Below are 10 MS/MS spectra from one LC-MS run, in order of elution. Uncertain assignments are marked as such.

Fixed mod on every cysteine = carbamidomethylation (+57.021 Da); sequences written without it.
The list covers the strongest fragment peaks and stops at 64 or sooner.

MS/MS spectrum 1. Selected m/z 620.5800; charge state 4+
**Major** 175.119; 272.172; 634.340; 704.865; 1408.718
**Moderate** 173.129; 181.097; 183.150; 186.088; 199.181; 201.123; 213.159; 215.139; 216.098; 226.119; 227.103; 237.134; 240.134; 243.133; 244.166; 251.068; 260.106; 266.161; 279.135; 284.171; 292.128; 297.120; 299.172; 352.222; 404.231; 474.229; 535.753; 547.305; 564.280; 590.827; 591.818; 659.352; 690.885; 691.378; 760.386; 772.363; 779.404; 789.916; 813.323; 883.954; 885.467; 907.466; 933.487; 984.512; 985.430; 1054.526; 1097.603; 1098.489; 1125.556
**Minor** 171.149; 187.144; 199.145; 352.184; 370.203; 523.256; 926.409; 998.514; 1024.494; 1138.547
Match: VSQGQLVVMQPEKFQSKYEPR with an M+1 precursor
Conf.: 90%
Molecular formula: C110H176N30O33S
Share of listed intensity explained: 33%
Protein: Protein disulfide-isomerase A4 (PDIA4, P13667)
Neutral mass: 2478.291 Da (M+1 peak)
Order taken from the database: V1-L6, V8-Q10, P11-E12, S16-K17, Y18-E19
Peak identities:
175.12: y(1)
272.17: y(2)
299.17: int GQL
352.18: y(8)^3
404.23: int KFQ
564.28: y(4)
591.82: y(9)^2
704.87: y(11)^2
760.39: y(12)-NH3^2
779.40: y(6)
883.95: y(14)^2
907.47: y(7)
933.49: y(15)^2
1054.53: y(8)
1408.72: y(11)

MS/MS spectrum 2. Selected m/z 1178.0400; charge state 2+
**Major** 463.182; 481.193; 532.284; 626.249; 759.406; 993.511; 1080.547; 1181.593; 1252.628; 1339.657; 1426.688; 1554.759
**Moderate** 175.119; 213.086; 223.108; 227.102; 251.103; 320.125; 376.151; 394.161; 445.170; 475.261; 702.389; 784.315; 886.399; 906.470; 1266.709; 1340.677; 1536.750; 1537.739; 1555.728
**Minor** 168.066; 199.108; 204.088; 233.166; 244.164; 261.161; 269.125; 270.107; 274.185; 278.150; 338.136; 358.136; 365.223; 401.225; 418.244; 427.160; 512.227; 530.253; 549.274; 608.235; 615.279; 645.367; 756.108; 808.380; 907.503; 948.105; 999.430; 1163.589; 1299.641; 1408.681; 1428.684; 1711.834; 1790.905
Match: [Carbamyl]-TSYSYRQSSATSSFGGLGGGSVR
Conf.: 90%
Molecular formula: C98H151N31O37
Share of listed intensity explained: 62%
Protein: Keratin, type I cytoskeletal 19 (KRT19, P08727)
Neutral mass: 2354.065 Da
Order taken from the database: T1-R6, G20-S21
Peak identities:
175.12: y(1)
223.11: int SY-CO
251.10: int SY
274.19: y(2)
320.13: int SYS-H2O
338.14: int SYS
418.24: y(4)
475.26: y(5)
532.28: y(6)
645.37: y(7)
702.39: y(8)
759.41: y(9)
784.32: b(6)-NH3
906.47: y(10)
993.51: y(11)
1080.55: y(12)
1163.59: y(13)-H2O
1181.59: y(13)
1252.63: y(14)
1339.66: y(15)
1408.68: y(16)-H2O
1426.69: y(16)
1536.75: y(17)-H2O
1537.74: y(17)-NH3
1554.76: y(17)

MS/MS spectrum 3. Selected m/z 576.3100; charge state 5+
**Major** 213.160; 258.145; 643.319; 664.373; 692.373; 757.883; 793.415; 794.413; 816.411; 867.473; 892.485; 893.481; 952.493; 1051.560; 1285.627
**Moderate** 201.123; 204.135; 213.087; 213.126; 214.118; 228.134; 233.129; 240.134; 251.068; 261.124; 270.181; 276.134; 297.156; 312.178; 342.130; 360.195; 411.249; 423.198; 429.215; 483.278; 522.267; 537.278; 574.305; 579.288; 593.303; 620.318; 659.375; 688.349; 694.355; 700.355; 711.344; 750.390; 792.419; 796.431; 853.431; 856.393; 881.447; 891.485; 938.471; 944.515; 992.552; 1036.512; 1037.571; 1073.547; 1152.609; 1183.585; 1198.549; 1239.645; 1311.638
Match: GIDIHGVPYVINVTLPDEKQNYVHR with an M+1 precursor
Conf.: 90%
Molecular formula: C130H202N36O38
Share of listed intensity explained: 52%
Protein: ATP-dependent RNA helicase DDX1 (DDX1, Q92499)
Neutral mass: 2876.514 Da (M+1 peak)
Order taken from the database: G1-I4, H5-G6, P8-Y9, I11-V13, T14-L15, P16-D17, H24-R25
Peak identities:
201.12: int VT
213.09: int PD
213.16: int VI
214.12: int NV
228.13: int IN
233.13: int PY-CO
258.15: a(3)
261.12: int PY
297.16: b(6)^2
312.18: y(2)
342.13: int PDE
411.25: y(3)
423.20: int DIHG
429.22: y(10)^3
537.28: y(8)^2
574.31: y(4)
593.30: b(6)
643.32: y(10)^2
688.35: y(5)
692.37: b(7)
750.39: y(12)^2
816.41: y(6)
893.48: b(17)-H2O^2
944.52: y(7)
952.49: b(9)
1051.56: b(10)
1073.55: y(8)
1239.65: y(21)^2
1285.63: y(10)

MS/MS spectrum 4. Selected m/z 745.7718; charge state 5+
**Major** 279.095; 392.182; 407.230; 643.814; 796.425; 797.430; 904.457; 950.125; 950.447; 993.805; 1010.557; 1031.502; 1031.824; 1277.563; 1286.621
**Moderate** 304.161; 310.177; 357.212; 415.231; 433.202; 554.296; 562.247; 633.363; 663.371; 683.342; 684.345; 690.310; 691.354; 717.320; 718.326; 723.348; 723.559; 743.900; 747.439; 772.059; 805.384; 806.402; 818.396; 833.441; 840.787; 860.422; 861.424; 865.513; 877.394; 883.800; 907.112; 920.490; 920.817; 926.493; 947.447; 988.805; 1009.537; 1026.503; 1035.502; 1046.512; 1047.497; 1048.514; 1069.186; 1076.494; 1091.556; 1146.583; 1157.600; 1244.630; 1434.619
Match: IKDYLLMEEEFIRNQEQMKPLEEKQEEER
Conf.: 99%
Molecular formula: C161H258N42O55S2
Share of listed intensity explained: 33%
Protein: 26S proteasome regulatory subunit 4 (PSMC1, P62191)
Neutral mass: 3723.823 Da
Order taken from the database: I1-D3, E9-F11, I12-E16, Q17-K19, P20-L21, E28-R29
Peak identities:
304.16: y(2)
357.21: b(3)
392.18: int DYL
433.20: y(3)
562.25: y(4)
633.36: b(5)
643.81: y(10)^2
690.31: y(5)
772.06: y(18)^3
818.40: y(6)
883.80: b(21)^3
907.11: y(21)^3
947.45: y(7)
950.13: y(22)^3
993.81: y(23)^3
1026.50: b(16)^2
1031.50: y(24)^3
1069.19: y(25)^3
1076.49: y(8)
1286.62: y(10)

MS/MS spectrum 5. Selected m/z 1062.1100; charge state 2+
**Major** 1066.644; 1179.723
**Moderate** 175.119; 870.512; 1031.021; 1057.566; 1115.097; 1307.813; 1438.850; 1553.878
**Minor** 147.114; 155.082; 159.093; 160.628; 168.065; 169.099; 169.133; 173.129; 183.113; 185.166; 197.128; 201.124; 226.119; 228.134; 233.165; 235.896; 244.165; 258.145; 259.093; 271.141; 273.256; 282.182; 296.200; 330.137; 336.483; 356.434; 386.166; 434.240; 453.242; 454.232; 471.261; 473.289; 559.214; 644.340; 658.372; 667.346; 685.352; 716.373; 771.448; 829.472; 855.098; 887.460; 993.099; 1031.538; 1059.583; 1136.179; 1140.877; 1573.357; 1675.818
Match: VTVNGVDMKLPVVLANGQIR
Conf.: 99%
Molecular formula: C93H163N27O27S
Share of listed intensity explained: 68%
Protein: IgGFc-binding protein (FCGBP, Q9Y6R7)
Neutral mass: 2122.205 Da
Order taken from the database: V1-T2, V3-G5, P11-V12, A15-N16, G17-I19
Peak identities:
169.13: int PV-CO
173.13: a(2)
175.12: y(1)
183.11: b(2)-H2O
197.13: int PV
201.12: b(2)
271.14: int VNG
282.18: b(3)-H2O
296.20: int PVV
386.17: int NGVD
453.24: b(5)-H2O
454.23: b(5)-NH3
471.26: b(5)
473.29: y(4)
658.37: y(6)
667.35: b(7)-H2O
685.35: b(7)
771.45: y(7)
870.51: y(8)
1057.57: b(10)
1066.64: y(10)
1179.72: y(11)
1307.81: y(12)
1438.85: y(13)
1553.88: y(14)

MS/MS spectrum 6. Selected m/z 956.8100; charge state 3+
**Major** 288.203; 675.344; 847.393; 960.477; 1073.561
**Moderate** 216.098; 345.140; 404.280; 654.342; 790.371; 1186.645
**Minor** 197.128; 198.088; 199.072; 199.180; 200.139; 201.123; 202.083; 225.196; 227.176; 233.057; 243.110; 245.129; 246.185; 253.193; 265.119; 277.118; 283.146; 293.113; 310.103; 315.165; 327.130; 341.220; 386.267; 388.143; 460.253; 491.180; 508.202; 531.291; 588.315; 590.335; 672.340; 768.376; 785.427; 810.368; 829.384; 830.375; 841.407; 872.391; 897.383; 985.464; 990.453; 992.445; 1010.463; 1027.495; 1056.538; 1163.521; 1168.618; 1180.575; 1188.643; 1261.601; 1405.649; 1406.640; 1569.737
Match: NTEYFNQLKDNSNIILLGDSQGDLR with an M+1 precursor
Conf.: 75%
Close rivals: NTEYFNQLKDNSN[Deamidated]IILLGDSQGDLR (confidence 5%); NTEYFNQLKDN[Deamidated]SNIILLGDSQGDLR (confidence 5%)
Protein: Cytosolic 5'-nucleotidase 3A (NT5C3A, Q9H0P0)
Neutral mass: 2867.408 Da (M+1 peak)
Peak identities (first sequence):
198.09: b(2)-H2O
199.07: b(2)-NH3
199.18: int II-CO
202.08: int NS
216.10: b(2)
227.18: int II
243.11: int NQ
265.12: int EY-CO
288.20: y(2)
293.11: int EY
315.17: int SNI
327.13: b(3)-H2O
341.22: int NII
345.14: b(3)
460.25: y(4)
491.18: b(4)-NH3
508.20: b(4)
588.32: y(5)
675.34: y(6)
790.37: y(7)
829.38: y(8)-H2O
847.39: y(8)
897.38: b(7)
960.48: y(9)
992.45: b(8)-H2O
1010.46: b(8)
1056.54: y(10)-NH3
1073.56: y(10)
1186.65: y(11)

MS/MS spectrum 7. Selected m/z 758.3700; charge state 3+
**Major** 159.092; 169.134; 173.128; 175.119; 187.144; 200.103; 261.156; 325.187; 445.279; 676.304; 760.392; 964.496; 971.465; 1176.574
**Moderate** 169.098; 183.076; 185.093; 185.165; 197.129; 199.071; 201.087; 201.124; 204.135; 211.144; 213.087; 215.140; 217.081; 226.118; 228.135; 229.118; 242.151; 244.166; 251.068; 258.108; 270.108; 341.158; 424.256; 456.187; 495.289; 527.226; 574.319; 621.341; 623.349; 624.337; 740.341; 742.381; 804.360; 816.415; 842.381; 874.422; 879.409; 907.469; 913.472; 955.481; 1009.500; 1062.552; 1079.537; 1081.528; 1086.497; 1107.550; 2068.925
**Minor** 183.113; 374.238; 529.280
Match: AQPVQVAEGSEPDGFWEALGGK with an M+1 precursor
Conf.: 90%
Molecular formula: C101H150N26O34
Share of listed intensity explained: 47%
Protein: Gelsolin (GSN, P06396)
Neutral mass: 2272.088 Da (M+1 peak)
Order taken from the database: A1-Q2, P3-V6, A7-E11, G21-K22
Peak identities:
159.09: immonium W
183.08: b(2)-NH3
200.10: b(2)
204.14: y(2)
228.14: int LGG
242.15: int ALG
258.11: int AEG
261.16: y(3)
270.11: int PDG
325.19: int QPV
374.24: y(4)
424.26: int PVQV
445.28: y(5)
574.32: y(6)
623.35: b(6)
624.34: int PVQVAE
742.38: y(7)-H2O
760.39: y(7)
907.47: y(8)
964.50: y(9)
1079.54: y(10)
1176.57: y(11)
2068.93: b(20)

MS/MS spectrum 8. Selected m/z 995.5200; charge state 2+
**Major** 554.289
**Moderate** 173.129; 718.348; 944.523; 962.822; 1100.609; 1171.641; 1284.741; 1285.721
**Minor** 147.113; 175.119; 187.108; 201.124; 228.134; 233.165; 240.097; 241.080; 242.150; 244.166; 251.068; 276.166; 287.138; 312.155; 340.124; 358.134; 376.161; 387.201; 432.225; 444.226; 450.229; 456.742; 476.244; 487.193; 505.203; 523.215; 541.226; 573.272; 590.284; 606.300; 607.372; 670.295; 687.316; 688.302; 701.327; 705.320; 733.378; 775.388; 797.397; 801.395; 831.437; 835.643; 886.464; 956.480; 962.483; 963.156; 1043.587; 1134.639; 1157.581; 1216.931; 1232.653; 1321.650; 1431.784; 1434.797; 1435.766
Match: SLEGGNFIAGVLIQGTQER with an M+1 precursor
Conf.: 90%
Molecular formula: C86H141N25O29
Share of listed intensity explained: 47%
Protein: Epiplakin (EPPK1, P58107)
Neutral mass: 1989.025 Da (M+1 peak)
Order taken from the database: S1-L2, E3-N6, G15-T16, Q17-E18
Peak identities:
173.13: a(2)
175.12: y(1)
201.12: b(2)
228.13: int AGV
242.15: int IQ
287.14: y(2)-NH3
312.16: b(3)-H2O
358.13: int EGGN
376.16: int GGNF
432.23: y(3)
541.23: b(6)-NH3
573.27: y(5)-NH3
590.28: y(5)
687.32: b(7)-H2O
688.30: b(7)-NH3
701.33: y(6)-NH3
705.32: b(7)
718.35: y(6)
831.44: y(7)
886.46: y(17)-NH3^2
944.52: y(8)
1043.59: y(9)
1100.61: y(10)
1171.64: y(11)
1284.74: y(12)
1431.78: y(13)

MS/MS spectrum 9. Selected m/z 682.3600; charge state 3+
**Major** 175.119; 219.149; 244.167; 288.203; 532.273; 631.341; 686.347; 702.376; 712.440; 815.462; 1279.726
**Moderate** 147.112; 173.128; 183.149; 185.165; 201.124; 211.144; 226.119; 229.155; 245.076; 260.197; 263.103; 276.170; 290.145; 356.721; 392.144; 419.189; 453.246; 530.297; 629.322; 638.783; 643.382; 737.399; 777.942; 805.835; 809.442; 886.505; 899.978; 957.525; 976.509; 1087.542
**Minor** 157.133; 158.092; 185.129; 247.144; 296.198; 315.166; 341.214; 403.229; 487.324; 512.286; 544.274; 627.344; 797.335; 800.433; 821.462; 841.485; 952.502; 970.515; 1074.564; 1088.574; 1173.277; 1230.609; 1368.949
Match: LPFTALGSGQDAALAVLEDR with an M+1 precursor
Conf.: 90%
Molecular formula: C90H146N24O30
Share of listed intensity explained: 38%
Protein: Proteasome subunit beta type-10 (PSMB10, P40306)
Neutral mass: 2044.058 Da (M+1 peak)
Order taken from the database: L1-P2, F3-A5, G7-S8, G9-D11
Peak identities:
158.09: y(1)-NH3
175.12: y(1)
183.15: a(2)
211.14: b(2)
290.15: y(2)
315.17: int LGSG
419.19: y(3)
512.29: b(5)-H2O
530.30: b(5)
532.27: y(4)
629.32: y(12)^2
631.34: y(5)
643.38: b(6)
702.38: y(6)
815.46: y(7)
886.51: y(8)
1087.54: b(11)

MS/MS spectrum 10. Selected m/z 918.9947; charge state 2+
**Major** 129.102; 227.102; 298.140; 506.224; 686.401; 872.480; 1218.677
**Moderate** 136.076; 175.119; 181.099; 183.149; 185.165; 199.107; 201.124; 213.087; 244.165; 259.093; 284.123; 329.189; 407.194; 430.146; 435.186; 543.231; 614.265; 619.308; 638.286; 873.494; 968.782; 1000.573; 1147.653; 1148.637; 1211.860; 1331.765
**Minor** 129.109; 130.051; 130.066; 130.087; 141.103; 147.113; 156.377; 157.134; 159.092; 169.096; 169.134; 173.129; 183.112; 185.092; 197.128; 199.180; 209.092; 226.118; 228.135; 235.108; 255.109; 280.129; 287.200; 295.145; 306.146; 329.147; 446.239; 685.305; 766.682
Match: [Gln->pyro-Glu]-QPPEALAFKWPFLGPR
Conf.: 99%
Molecular formula: C91H129N21O20
Share of listed intensity explained: 47%
Protein: Left-right determination factor 1 (LEFTY1, O75610)
Neutral mass: 1835.975 Da
Order taken from the database: Q1-P2, P11-L13, G14-P15
Peak identities:
159.09: immonium W
175.12: y(1)
181.10: a(2)
209.09: b(2)
280.13: int PEA-H2O
298.14: int PEA
306.15: b(3)
329.19: y(3)
407.19: a(4)
435.19: b(4)
506.22: b(5)
619.31: b(6)
686.40: y(6)
872.48: y(7)
1000.57: y(8)
1147.65: y(9)
1218.68: y(10)
1331.77: y(11)

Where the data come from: The sample was sourced from Homo sapiens. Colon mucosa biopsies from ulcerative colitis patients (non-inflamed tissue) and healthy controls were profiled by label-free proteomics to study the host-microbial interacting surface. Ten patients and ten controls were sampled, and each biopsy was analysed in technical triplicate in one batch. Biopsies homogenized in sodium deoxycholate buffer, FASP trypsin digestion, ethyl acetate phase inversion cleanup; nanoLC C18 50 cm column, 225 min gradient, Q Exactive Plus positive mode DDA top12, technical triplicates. For digestion, trypsin was used. Peptides were fragmented with HCD.